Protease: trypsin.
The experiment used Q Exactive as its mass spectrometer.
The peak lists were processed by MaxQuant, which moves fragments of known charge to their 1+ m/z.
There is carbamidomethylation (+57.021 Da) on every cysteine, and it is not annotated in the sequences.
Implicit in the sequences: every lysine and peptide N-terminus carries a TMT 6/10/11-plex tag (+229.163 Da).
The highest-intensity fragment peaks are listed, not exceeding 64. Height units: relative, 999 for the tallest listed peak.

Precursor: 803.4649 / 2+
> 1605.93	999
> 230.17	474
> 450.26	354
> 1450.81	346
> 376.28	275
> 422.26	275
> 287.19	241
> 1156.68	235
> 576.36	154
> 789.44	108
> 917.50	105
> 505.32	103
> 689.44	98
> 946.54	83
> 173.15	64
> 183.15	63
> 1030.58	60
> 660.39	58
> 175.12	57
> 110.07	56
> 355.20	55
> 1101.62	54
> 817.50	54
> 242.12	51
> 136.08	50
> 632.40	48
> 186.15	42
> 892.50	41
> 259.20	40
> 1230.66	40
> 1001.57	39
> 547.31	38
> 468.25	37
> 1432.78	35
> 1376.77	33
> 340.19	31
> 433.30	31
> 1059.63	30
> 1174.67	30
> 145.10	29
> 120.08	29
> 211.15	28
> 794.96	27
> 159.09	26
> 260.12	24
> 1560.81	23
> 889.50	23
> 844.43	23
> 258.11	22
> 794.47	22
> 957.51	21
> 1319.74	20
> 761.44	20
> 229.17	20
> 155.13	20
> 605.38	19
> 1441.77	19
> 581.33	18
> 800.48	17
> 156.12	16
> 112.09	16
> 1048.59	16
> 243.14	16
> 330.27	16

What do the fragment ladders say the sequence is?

Precursor at m/z 803.4649 and 2+, hence neutral mass 1604.915 Da.

Starting from water plus a proton (19.018), the y series reads from the C-terminus:
y1 376.28: +357.26 = K(+229.16)
y2 505.32: +129.04 = perhaps E
y3 576.36: +71.04 = A
y4 689.44: +113.08 = L/I
y5 817.50: +128.06 = Q
y6 946.54: +129.04 = E
y7 1059.63: +113.09 = L/I
y8 1156.68: +97.05 = P
y9 1319.74: +163.06 = Y
Remainder from the last y ion to MH+: 286.18 = G with the terminal +229.16

b ions read from the N-terminal end; the starting point is a proton (1.007):
b1 287.19: +286.18 = G with the terminal +229.16
b2 450.26: +163.07 = Y
b3 547.31: +97.05 = P
b4 660.39: +113.08 = L/I
b5 789.44: +129.05 = E
b6 917.50: +128.06 = Q
b7 1030.58: +113.08 = L/I
b8 1101.62: +71.04 = A
b9 1230.66: +129.04 = perhaps E
Final b -> MH+ less water: 357.25 = K(+229.16)

That gives GYPLEQLA<gap 129.04>K; these steps do not settle the rest. Any L could be I.

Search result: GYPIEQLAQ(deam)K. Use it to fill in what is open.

Q(deam) accounts for the 129.04 gap (calc. 129.043).
Calculated mass 1604.918 Da; observed 1604.915 Da.

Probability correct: 0.99
Peak identities:
376.28  y1 +K
505.32  y2 +Q(deam)
576.36  y3 +A
689.44  y4 +L
817.50  y5 +Q
946.54  y6 +E
1059.63  y7 +I
1156.68  y8 +P
1319.74  y9 +Y
287.19  b1 +G
450.26  b2 +Y
547.31  b3 +P
660.39  b4 +I
789.44  b5 +E
917.50  b6 +Q
1030.58  b7 +L
1101.62  b8 +A
1230.66  b9 +Q(deam)
800.48  y5-NH3
259.20  a1
422.26  a2
632.40  a4
761.44  a5
889.50  a6
794.47  precursor-H2O++
794.96  precursor-NH3++
1605.93  precursor
183.15  internal PI-CO
211.15  internal PI
243.14  internal IE
258.11  internal EQ
340.19  internal PIE
468.25  internal PIEQ
581.33  internal PIEQL
136.08  immonium Y
230.17  cleaved tag